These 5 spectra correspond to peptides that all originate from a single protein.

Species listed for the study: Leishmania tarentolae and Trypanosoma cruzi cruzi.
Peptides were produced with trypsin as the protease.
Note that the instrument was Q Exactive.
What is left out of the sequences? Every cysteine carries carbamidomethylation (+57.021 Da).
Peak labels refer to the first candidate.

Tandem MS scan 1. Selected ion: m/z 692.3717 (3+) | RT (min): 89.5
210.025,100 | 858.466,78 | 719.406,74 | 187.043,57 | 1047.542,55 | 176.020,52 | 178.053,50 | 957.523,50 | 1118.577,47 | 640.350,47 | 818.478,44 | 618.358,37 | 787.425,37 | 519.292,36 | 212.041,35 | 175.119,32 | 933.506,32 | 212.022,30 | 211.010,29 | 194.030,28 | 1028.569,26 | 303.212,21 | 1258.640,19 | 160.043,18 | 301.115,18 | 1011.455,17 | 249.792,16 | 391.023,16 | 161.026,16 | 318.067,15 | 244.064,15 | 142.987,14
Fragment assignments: 175.12 y1, 303.21 y2, 519.29 y4, 618.36 y5, 719.41 y6, 818.48 y7, 933.51 y8, 1047.54 y9, 1118.58 y10, 640.35 b6, 787.43 b7, 858.47 b8, 957.52 b9, 1028.57 b10, 301.12 internal-AND
Shortlist: {"ARQGNLFAVANDVTVSEKR": "confident"}

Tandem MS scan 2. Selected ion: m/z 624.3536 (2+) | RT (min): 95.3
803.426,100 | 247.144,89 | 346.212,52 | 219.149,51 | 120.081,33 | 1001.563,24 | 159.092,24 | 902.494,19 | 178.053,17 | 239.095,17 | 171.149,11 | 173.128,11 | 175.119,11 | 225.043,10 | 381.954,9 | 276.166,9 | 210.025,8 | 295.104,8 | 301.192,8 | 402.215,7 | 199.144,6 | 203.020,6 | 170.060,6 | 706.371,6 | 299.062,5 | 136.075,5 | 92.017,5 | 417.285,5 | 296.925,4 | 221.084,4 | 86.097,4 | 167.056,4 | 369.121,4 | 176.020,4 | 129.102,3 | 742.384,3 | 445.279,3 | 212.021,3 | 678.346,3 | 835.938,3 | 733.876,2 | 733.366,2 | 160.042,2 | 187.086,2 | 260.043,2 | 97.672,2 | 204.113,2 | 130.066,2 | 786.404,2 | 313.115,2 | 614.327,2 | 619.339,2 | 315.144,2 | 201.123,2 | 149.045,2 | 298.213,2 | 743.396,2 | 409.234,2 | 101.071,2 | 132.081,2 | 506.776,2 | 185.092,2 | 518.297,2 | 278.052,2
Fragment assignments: 175.12 y1, 276.17 y2, 518.30 y4, 619.34 y5, 706.37 y6, 803.43 y7, 402.22 y7^2, 902.49 y8, 1001.56 y9, 247.14 b2, 346.21 b3, 445.28 b4, 786.40 y7-NH3, 219.15 a2, 417.29 a4, 171.15 internal-VV-CO, 185.09 internal-PS, 199.14 internal-VV, 298.21 internal-VVV, 86.10 imm L/I, 120.08 imm F
Shortlist: {"FVVVPSTIETR": "confident"}

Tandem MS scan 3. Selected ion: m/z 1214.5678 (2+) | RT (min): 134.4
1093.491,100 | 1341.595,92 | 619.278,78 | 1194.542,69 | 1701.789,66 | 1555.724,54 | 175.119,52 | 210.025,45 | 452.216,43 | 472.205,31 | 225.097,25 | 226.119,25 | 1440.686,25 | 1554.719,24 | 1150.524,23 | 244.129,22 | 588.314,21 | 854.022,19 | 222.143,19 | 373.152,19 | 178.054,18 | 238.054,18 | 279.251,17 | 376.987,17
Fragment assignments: 175.12 y1, 472.21 y3, 619.28 y4, 1093.49 y8, 1194.54 y9, 1341.60 y10, 1440.69 y11, 1554.72 y12, 1701.79 y13, 452.22 b4-H2O, 244.13 internal-KD, 373.15 internal-DWA
Shortlist: {"EPKDWAFNVFTPVYDFCHR": "confident"}

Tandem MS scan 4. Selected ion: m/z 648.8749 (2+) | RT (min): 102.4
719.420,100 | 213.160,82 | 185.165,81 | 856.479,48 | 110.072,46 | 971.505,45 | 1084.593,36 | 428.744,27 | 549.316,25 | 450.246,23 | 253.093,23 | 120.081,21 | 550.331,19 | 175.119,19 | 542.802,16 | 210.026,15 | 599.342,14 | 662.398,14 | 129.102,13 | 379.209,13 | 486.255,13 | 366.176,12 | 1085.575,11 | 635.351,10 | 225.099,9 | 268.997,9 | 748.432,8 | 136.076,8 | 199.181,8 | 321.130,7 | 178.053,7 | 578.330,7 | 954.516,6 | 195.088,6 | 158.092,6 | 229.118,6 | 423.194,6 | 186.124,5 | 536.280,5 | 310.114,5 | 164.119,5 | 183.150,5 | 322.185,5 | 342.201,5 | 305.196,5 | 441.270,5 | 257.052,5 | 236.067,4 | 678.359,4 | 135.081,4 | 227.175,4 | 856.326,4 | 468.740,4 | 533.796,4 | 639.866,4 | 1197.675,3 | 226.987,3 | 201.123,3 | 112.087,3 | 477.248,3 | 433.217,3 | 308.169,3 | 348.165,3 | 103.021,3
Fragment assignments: 175.12 y1, 322.19 y2, 379.21 y3, 450.25 y4, 549.32 y5, 662.40 y6, 719.42 y7, 856.48 y8, 428.74 y8^2, 971.51 y9, 486.26 y9^2, 1084.59 y10, 542.80 y10^2, 1197.68 y11, 599.34 y11^2, 213.16 b2, 441.27 b4, 578.33 b5, 635.35 b6, 748.43 b7, 158.09 y1-NH3, 433.22 y4-NH3, 477.25 y9-H2O^2, 533.80 y10-H2O^2, 185.17 a2, 639.87 precursor-H2O^2, 195.09 internal-HG, 199.18 internal-LL-CO, 201.12 internal-LD-CO, 225.10 internal-DH-CO, 227.18 internal-LL, 229.12 internal-LD, 253.09 internal-DH, 308.17 internal-HGL, 310.11 internal-DHG, 342.20 internal-LLD, 366.18 internal-LDH, 110.07 imm H, 112.09 imm R-NH3, 120.08 imm F
Shortlist: {"VLLDHGLVAGFR": "confident"}

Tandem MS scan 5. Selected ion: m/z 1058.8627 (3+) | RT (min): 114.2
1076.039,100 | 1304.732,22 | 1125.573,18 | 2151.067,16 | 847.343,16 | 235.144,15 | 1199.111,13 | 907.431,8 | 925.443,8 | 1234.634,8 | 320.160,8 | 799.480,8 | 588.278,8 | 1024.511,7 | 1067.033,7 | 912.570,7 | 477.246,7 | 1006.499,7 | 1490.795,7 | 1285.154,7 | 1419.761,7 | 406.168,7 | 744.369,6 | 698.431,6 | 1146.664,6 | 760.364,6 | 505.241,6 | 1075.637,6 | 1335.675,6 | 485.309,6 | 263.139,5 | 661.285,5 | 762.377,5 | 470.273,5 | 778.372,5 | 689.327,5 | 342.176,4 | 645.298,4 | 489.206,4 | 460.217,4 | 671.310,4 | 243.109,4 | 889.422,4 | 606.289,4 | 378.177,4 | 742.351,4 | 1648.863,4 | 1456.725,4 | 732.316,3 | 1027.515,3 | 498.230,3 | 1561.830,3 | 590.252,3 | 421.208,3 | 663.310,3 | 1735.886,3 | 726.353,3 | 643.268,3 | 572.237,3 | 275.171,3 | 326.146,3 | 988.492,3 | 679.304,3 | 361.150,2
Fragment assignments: 275.17 y3, 485.31 y5, 698.43 y7, 799.48 y8, 912.57 y9, 1075.64 y10, 1146.66 y11, 1304.73 y13, 1419.76 y14, 1490.80 y15, 1561.83 y16, 1648.86 y17, 1735.89 y18, 1027.52 y22^2, 2151.07 y23, 1076.04 y23^2, 1125.57 y24^2, 1199.11 y25^2, 1234.63 y26^2, 1285.15 y27^2, 1335.68 y28^2, 1456.73 y32^2, 263.14 b2, 320.16 b3, 505.24 b6, 606.29 b7, 778.37 b9, 925.44 b10, 1024.51 b11, 1067.03 y23-H2O^2, 588.28 b7-H2O, 689.33 b8-H2O, 760.36 b9-H2O, 907.43 b10-H2O, 1006.50 b11-H2O, 235.14 a2, 477.25 a6, 243.11 internal-GGGA, 421.21 internal-TTAF
Shortlist: {"VYGGGATTAFVPGSSSSSAADGTAYLTGRPIGAK": "confident"}

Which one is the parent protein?
Ribosomal protein S8 (LtaPh_1808100, A0A640KDX6, Leishmania tarentolae).

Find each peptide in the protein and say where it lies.
VYGGGATTAFVPGSSSSSAADGTAYLTGRPIGAK (12-45), ARQGNLFAVANDVTVSEKR (52-70), EPKDWAFNVFTPVYDFCHR (163-181), FVVVPSTIETR (192-202), VLLDHGLVAGFR (207-218).

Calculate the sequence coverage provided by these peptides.
Covered: 95 of 305 residues = 31%.